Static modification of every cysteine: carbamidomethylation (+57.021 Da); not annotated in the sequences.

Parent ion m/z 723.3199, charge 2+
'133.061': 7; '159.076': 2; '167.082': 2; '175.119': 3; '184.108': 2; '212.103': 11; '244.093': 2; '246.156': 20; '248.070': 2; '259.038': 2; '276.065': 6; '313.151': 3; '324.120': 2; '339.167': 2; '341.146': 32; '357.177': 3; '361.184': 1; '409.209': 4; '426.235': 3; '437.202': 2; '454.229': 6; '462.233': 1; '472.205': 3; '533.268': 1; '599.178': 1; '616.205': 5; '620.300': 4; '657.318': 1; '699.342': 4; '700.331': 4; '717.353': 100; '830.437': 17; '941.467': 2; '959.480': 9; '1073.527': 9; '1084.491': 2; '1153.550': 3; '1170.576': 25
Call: DCPNEIPSATDAR (near certain)
Modified residues: only the fixed ones | Precursor error: -0.0 ppm | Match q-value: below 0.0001
Fragment annotation:
ion	m/z
int SA	159.076
y1	175.119
int PN-28	184.108
int PN	212.103
int NE	244.093
y2	246.156
a2	248.070
b2	276.065
int NEI-18	339.167
int PNE	341.146
int NEI	357.177
y3	361.184
int PNEI	454.229
y4	462.233
int PSATD	472.205
y5	533.268
b5-17	599.178
b5	616.205
y6	620.300
y7-18	699.342
y7-17	700.331
y7	717.353
y8	830.437
y9-18	941.467
y9	959.480
y10	1073.527
y11-17	1153.550
y11	1170.576

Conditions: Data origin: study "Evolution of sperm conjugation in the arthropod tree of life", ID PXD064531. Sample details: organism: Cuerna striata; material: spermatostyles (pooled from several males); extract: SDS-PAGE gel slice, in-gel tryptic digest; fraction: gel slice 4. Enzyme: trypsin. MS used: Orbitrap Fusion Lumos.